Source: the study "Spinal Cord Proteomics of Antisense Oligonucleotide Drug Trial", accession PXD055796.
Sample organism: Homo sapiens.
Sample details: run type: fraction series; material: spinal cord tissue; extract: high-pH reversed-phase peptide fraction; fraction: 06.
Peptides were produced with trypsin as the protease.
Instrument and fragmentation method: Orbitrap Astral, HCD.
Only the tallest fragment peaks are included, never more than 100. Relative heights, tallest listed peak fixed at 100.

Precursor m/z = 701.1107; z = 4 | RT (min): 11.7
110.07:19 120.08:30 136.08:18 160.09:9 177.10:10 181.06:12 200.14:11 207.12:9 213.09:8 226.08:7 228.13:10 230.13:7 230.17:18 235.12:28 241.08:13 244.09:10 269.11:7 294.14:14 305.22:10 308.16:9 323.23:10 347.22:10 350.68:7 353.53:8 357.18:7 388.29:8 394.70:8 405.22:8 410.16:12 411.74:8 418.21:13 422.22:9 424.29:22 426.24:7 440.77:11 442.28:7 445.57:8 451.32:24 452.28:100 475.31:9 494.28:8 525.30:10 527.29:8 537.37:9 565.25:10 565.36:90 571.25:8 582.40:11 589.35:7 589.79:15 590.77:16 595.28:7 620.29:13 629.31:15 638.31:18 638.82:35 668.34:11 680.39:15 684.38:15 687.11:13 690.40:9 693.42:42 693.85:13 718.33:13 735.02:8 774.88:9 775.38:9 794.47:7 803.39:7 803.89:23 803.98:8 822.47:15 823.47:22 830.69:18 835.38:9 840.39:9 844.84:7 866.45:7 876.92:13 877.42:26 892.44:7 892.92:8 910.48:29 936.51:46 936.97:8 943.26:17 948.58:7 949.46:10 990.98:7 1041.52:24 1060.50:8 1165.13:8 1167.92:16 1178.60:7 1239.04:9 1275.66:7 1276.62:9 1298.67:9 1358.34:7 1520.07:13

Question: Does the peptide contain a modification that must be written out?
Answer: Yes. On the peptide: a TMTpro tag on the N-terminus, carbamidomethylation on C10 and a TMTpro tag on K18.

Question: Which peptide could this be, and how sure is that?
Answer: (+304.21)-FIQENIFGIC(+57.02)PHMTEDNK(+304.21)
Confidence in the match: 99%

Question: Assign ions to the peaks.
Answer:
y1 451.32
y3 680.39
y4 2+ 405.22
y5 910.48
y6 1041.52
y7 2+ 589.79
y8 2+ 638.31
y9 2+ 718.33
y10 2+ 774.88
y11 2+ 803.39
y12 2+ 876.92
b1 452.28
b2 565.36
b3 693.42
b4 822.47
b5 936.51
y8-H2O 2+ 629.31
a1 424.29
a2 537.37
a4 794.47
int(NI-CO) 200.14
int(PH-CO) 207.12
int(EN-H2O) 226.08
int(NI) 228.13
int(PH) 235.12
int(EN) 244.09
int(HM) 269.11
int(ENI) 357.18
H immonium 110.07
F immonium 120.08
y10 2+ isotope 775.38
y12 2+ isotope 877.42

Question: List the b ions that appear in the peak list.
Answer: b1, b2, b3, b4 and b5.

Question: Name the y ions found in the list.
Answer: y1, y3, y4, y5, y6, y7, y8, y9, y10, y11 and y12.

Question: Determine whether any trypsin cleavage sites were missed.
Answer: None.